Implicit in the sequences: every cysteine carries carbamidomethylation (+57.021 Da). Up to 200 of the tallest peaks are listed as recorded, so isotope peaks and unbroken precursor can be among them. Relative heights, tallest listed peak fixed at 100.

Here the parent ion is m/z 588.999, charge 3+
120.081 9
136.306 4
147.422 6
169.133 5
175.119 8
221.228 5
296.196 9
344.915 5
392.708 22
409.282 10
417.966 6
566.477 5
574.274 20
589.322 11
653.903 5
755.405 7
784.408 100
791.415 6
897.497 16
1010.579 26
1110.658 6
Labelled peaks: 175.119 y1 +R, 574.274 y4 +HFD, 784.408 y6 +PI, 392.708 y6^2+, 897.497 y7 +I, 1010.579 y8 +L, 755.405 b7, 296.196 internal PVV, 409.282 internal PVVL, 120.081 F immonium
Peptide: IAQM[Oxidation]PVVLIPIHFDR
Conf.: fairly high
Also possible: -
Molecular formula: C82H133N21O20S
Monoisotopic mass: 1763.9756 Da
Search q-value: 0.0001
Taxon: Trichoplusia ni
Precursor neutral mass: 1763.975 Da
Order not shown by the fragments: I1-V7, P10-I11, H12-D14

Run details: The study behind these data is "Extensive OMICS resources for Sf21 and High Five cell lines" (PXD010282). Species listed for the study: Spodoptera frugiperda and Trichoplusia ni. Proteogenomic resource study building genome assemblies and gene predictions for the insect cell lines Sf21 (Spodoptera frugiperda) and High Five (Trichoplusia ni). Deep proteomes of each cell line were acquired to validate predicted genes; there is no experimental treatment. Experimental condition: strain: High Five; material: cells; extract: tryptic peptides, high pH reversed-phase prefractionated; method: MaxQuant Andromeda peak list, HCD FTMS. The sample was digested using trypsin. Fragments with a clear isotope pattern were recalculated as singly charged ions.